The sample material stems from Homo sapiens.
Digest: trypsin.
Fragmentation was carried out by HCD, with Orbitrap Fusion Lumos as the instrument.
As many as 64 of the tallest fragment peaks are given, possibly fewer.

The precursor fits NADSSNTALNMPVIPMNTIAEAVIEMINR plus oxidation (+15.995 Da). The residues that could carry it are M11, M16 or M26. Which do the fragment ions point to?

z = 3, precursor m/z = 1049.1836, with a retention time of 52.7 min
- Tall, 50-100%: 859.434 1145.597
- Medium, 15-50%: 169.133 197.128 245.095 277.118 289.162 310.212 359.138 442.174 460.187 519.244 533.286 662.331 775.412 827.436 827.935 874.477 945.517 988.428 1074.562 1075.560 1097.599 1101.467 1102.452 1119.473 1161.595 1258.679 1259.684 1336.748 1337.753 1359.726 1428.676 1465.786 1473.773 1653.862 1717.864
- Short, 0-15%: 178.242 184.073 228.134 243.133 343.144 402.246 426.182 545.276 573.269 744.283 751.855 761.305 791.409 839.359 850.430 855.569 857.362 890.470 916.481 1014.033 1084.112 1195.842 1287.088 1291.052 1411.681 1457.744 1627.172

It is M16, and not M11, that fits y15++ at 859.434, b11 at 1119.473 and y15 at 1717.864. Looking at y5 at 662.331, y6 at 775.412 and y10 at 1145.597, the match is with M16, not with M26. The peptide is NADSSNTALNMPVIPM(+15.99)NTIAEAVIEMINR; the site is M16.

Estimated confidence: almost certain, 98%
What each peak is: 169.133 (internal PV-CO); 197.128 (internal PV); 228.134 (internal LN); 243.133 (internal IE); 245.095 (internal PM(+15.99)); 289.162 (y2); 310.212 (internal PVI); 343.144 (internal NMP); 359.138 (internal PM(+15.99)N); 402.246 (y3); 460.187 (internal PM(+15.99)NT); 533.286 (y4); 573.269 (internal PM(+15.99)NTI); 662.331 (y5); 744.283 (b8-NH3); 761.305 (b8); 775.412 (y6); 827.436 (y15-CH4SO++); 827.935 (y15-CH4SO++ 13C); 850.430 (y15-H2O++); 857.362 (b9-NH3); 859.434 (y15++); 874.477 (y7); 945.517 (y8); 988.428 (b10); 1014.033 (y18++); 1074.562 (y9); 1075.560 (y9 13C); 1101.467 (b11-H2O); 1102.452 (b11-NH3); 1119.473 (b11); 1145.597 (y10); 1258.679 (y11); 1259.684 (y11 13C); 1359.726 (y12); 1428.676 (b14); 1473.773 (y13); 1653.862 (y15-CH4SO); 1717.864 (y15)